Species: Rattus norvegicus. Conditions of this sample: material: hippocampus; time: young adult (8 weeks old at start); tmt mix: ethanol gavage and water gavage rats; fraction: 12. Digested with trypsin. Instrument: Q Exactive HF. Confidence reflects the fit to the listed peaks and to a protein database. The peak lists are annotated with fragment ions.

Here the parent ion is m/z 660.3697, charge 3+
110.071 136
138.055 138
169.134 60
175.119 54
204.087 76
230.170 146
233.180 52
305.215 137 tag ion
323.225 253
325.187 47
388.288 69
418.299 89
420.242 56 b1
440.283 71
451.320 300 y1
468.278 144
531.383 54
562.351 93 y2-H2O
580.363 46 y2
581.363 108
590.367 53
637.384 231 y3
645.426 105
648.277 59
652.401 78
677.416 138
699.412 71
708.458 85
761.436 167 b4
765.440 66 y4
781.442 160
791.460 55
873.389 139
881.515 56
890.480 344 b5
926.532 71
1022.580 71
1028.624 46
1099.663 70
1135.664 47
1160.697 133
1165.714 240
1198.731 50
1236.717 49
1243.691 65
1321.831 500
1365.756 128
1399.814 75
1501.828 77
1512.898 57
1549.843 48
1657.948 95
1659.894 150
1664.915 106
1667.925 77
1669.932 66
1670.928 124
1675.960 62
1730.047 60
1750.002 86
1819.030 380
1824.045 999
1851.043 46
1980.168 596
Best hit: (tmtpro)-DIEVEPVQQGEK(tmtpro)
Match confidence: near certain, 99%
PTMs: a TMTpro tag on the N-terminus and a TMTpro tag on K12
Formula: C74[13C]14H145N17[15N]4O29
Precursor error: +0.2 ppm
Explained intensity: 17%
Cleavages seen: 7 of 11
Protein: Rho-associated protein kinase 1 (Rock1, Q63644)
Protein positions: 1224-1235
Measured neutral mass: 1978.087 Da
Order taken from the database: I2-V4, P6-Q8